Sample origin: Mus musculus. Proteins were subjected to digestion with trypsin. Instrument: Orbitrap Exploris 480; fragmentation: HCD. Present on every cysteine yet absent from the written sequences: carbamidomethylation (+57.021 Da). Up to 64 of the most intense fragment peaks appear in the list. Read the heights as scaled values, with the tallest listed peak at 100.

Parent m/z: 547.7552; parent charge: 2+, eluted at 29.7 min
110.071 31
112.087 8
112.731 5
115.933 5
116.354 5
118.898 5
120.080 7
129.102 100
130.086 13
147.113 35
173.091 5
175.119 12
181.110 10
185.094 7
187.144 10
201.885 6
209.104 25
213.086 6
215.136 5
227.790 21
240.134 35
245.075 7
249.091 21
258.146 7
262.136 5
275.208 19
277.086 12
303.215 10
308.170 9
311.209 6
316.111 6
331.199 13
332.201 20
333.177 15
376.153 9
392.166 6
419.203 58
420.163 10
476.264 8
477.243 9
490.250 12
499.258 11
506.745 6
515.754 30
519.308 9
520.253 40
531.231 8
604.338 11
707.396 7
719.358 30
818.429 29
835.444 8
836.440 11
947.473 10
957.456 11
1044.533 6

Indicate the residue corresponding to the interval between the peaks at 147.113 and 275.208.
It works out to 128.095, which fits lysine (K) (residue mass 128.095).

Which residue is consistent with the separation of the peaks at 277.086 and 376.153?
Delta = 99.067; match: valine (V) (residue mass 99.068).

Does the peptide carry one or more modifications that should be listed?
Yes (oxidation on M1).

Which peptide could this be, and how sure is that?
#1 M(+15.99)EVDEAEKK: 99%

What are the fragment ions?
m/z 129.102: y1-H2O
m/z 147.113: y1
m/z 515.754: p-CH4SO 2+
m/z 719.358: y6
m/z 818.429: y7
m/z 249.091: a2
m/z 275.208: y2
m/z 130.086: y1-NH3
m/z 277.086: b2
m/z 604.338: y5
m/z 947.473: y8
m/z 376.153: b3
m/z 213.086: b2-CH4SO

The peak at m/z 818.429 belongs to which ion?
Peak m/z 818.429 -> y7: the last 7 residues (VDEAEKK), charge 1+.

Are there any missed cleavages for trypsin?
1 skipped, after K8.